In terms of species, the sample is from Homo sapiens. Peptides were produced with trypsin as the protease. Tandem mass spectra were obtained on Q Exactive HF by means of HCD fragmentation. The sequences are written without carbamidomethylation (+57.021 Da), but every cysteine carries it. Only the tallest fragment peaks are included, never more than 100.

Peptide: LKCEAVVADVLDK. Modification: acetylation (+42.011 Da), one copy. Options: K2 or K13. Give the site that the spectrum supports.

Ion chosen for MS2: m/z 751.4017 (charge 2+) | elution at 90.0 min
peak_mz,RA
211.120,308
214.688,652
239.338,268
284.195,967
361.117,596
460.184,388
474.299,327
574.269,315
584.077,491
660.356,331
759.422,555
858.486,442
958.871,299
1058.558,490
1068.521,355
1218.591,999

The fragment evidence, b2 at 284.195, y7 at 759.422 and y11 at 1218.591, agrees with K2 but not with K13. Position of the modification: K2. Written out: LK[Acetyl]CEAVVADVLDK.

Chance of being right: 99%
Fragment matches:
| m/z | ion |
|---|---|
| 474.30 | y4 |
| 660.36 | y6 |
| 759.42 | y7 |
| 858.49 | y8 |
| 1058.56 | y10 |
| 1218.59 | y11 |
| 284.20 | b2 |
| 361.12 | int. CEA |
| 460.18 | int. K[Acetyl]CE |